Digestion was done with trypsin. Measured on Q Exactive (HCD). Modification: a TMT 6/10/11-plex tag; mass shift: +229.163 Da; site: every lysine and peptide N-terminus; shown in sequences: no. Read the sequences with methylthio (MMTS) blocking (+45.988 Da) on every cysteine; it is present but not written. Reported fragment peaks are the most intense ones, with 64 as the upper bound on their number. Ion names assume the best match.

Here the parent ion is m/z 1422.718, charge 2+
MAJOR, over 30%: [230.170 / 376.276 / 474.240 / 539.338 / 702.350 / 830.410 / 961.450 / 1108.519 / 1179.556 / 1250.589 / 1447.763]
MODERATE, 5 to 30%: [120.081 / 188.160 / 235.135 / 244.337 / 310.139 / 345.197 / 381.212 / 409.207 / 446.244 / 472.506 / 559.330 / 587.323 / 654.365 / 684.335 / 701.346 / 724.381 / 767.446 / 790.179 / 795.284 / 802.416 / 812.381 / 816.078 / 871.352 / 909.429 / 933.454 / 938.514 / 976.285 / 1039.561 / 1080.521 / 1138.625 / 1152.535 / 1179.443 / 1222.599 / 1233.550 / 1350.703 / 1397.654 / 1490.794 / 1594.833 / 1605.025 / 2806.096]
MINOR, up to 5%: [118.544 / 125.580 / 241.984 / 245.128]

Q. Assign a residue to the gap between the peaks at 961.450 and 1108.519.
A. The gap comes to 147.069. The residue that fits is phenylalanine (F), residue mass 147.068.

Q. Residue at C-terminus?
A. K, lysine.

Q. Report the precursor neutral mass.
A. By the relation M = (m/z − 1.00728) × 2, M is 2843.421 Da.

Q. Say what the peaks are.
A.
- 376.276: y1 +K
- 539.338: y2 +Y
- 654.365: y3 +D
- 767.446: y4 +L
- 938.514: y6 +GN
- 1039.561: y7 +T
- 1138.625: y8 +V
- 1350.703: y10 +PD
- 1447.763: y11 +P
- 724.381: y11^2
- 1594.833: y12 +F
- 345.197: b1 +D
- 474.240: b2 +E
- 587.323: b3 +I
- 702.350: b4 +D
- 830.410: b5 +Q
- 961.450: b6 +M
- 1108.519: b7 +F
- 1179.556: b8 +A
- 1250.589: b9 +A
- 1397.654: b10 +F
- 684.335: b4-H2O
- 446.244: a2
- 559.330: a3
- 802.416: a5
- 933.454: a6
- 1080.521: a7
- 1222.599: a9
- 245.128: int(FP)
- 310.139: int(PPD)
- 409.207: int(PPDV)
- 120.081: F immonium
- 230.170: intact tag

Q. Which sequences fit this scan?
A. DEIDQMFAAFPPDVTGNLDYK
P(correct): 0.99
Other contenders: none